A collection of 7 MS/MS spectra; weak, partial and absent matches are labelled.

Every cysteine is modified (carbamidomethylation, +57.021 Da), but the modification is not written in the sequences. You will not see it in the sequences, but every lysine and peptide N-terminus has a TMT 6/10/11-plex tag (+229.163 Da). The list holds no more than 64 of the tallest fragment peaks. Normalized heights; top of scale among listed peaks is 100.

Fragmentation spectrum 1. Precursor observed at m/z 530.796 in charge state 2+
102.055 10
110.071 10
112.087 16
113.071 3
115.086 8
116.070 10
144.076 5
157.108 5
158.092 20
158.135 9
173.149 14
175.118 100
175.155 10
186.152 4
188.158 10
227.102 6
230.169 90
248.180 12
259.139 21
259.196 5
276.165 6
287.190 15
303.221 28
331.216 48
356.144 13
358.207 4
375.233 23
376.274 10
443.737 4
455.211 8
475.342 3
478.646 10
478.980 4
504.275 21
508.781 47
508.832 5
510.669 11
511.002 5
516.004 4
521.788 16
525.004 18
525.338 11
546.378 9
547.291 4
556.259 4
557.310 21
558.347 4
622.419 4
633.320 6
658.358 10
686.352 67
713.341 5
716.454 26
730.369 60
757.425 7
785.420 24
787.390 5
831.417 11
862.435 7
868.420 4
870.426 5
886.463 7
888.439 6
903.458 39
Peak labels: none made
Best match: unknown
Precursor neutral mass: 1059.577 Da

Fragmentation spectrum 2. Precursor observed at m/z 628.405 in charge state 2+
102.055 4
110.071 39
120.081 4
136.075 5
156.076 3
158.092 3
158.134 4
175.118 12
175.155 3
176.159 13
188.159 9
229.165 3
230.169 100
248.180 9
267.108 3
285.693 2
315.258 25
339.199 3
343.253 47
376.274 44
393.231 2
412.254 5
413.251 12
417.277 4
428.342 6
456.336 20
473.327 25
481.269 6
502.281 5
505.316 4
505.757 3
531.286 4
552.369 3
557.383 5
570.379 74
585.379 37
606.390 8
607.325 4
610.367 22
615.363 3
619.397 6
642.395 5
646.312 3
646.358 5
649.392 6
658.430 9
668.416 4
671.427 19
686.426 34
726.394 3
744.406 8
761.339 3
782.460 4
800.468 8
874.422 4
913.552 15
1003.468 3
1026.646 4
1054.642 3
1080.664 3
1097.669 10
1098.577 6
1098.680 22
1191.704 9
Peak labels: 376.274 -> y1, 473.327 -> y2, 570.379 -> y3, 671.427 -> y4, 800.468 -> y5, 913.552 -> y6, 343.253 -> b1, 456.336 -> b2, 585.379 -> b3, 686.426 -> b4, 552.369 -> y3-H2O, 782.460 -> y5-H2O, 668.416 -> b4-H2O, 315.258 -> a1, 428.342 -> a2, 557.383 -> a3, 658.430 -> a4, 619.397 -> parent-H2O++, 102.055 -> imm(E), 230.169 -> cleaved tag
Best match: LIETPPK
Assignment confidence: 95%
Taxon: Nematostella vectensis; Precursor neutral mass: 1254.795 Da

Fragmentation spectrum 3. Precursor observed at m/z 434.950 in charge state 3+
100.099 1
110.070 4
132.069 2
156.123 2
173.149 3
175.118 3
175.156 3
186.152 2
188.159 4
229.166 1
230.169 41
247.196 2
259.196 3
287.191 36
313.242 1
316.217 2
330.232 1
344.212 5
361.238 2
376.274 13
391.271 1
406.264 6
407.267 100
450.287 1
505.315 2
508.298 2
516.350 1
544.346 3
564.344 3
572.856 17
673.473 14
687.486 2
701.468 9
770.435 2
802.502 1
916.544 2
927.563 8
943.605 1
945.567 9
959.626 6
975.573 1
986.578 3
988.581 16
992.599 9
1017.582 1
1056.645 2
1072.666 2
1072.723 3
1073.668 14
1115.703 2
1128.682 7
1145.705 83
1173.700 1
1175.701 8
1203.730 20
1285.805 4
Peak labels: none made
Best match: no confident match
Precursor neutral mass: 1301.828 Da

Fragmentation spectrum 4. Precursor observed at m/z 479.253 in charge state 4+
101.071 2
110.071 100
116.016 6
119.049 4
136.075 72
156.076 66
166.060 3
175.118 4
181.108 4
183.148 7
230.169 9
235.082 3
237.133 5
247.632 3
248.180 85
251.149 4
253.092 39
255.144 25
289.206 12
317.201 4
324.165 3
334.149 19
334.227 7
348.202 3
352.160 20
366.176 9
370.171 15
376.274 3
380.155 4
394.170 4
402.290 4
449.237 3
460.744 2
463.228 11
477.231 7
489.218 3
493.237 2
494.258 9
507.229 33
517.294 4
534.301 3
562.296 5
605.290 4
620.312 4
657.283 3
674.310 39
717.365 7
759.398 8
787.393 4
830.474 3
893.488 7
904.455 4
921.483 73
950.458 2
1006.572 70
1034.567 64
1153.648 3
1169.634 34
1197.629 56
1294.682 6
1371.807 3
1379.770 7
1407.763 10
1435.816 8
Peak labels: none made
Best match: no reliable match
Precursor neutral mass: 1912.983 Da

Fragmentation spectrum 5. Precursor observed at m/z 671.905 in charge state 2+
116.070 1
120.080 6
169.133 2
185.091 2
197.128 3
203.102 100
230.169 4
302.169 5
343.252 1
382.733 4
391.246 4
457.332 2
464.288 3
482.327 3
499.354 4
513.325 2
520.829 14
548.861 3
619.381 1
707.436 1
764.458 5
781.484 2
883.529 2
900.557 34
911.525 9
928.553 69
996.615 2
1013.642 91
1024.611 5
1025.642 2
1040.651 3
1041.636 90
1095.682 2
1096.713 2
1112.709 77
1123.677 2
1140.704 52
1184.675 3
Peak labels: 203.102 -> y2, 302.169 -> y3, 343.252 -> b1, 499.354 -> b2, 781.484 -> b5, 391.246 -> b5++, 928.553 -> b6, 1041.636 -> b7, 1140.704 -> b8, 619.381 -> b9++, 185.091 -> y2-H2O, 482.327 -> b2-NH3, 707.436 -> b4-NH3, 764.458 -> b5-NH3, 382.733 -> b5-NH3++, 911.525 -> b6-NH3, 1024.611 -> b7-NH3, 1123.677 -> b8-NH3, 900.557 -> a6, 1013.642 -> a7, 1112.709 -> a8, 169.133 -> internal VP-CO, 197.128 -> internal VP, 120.080 -> imm(F), 230.169 -> cleaved tag
Best match: IRPQGFIVPS
Assignment confidence: 98%
Precursor neutral mass: 1341.795 Da

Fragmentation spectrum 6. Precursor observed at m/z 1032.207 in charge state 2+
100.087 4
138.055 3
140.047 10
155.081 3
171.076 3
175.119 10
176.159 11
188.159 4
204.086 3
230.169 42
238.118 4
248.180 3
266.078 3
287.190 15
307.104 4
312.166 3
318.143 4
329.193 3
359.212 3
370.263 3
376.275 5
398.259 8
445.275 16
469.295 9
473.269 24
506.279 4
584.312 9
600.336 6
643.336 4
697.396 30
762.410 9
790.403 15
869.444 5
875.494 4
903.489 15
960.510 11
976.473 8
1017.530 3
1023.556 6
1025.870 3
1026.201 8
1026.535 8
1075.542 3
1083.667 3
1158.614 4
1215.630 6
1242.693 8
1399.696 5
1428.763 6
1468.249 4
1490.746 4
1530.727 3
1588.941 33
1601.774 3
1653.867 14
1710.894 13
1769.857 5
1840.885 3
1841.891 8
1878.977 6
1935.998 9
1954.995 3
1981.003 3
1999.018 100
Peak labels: none made
Best match: no confident match
Precursor neutral mass: 2062.399 Da

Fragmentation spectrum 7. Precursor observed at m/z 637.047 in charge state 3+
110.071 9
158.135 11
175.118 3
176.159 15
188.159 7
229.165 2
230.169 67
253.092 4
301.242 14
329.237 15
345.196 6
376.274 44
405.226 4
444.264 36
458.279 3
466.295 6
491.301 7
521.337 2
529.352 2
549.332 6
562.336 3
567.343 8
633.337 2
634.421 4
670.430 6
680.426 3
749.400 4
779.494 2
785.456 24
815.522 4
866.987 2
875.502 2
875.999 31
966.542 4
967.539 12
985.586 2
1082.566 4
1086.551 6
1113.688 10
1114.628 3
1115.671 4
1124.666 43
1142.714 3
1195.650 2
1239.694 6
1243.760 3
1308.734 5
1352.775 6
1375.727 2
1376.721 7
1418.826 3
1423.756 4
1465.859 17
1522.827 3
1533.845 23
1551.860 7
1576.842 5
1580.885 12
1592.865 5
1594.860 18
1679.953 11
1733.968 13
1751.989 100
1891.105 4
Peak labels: 376.274 -> y1, 491.301 -> y2, 1124.666 -> y5, 1239.694 -> y6, 1352.775 -> y7, 1465.859 -> y8, 1580.885 -> y9, 329.237 -> b1, 444.264 -> b2, 670.430 -> b4, 785.456 -> b5, 1142.714 -> b6, 1418.826 -> b8, 1533.845 -> b9, 749.400 -> y4-H2O, 301.242 -> a1, 529.352 -> a3, 230.169 -> cleaved tag
Best match: VDIIDKEFDK
Assignment confidence: 98%
Taxon: Nematostella vectensis; Precursor neutral mass: 1908.119 Da

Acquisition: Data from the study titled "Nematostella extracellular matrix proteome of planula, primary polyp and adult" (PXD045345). The sample was taken from Nematostella vectensis. The enzyme used for digestion was trypsin. Measured on Q Exactive.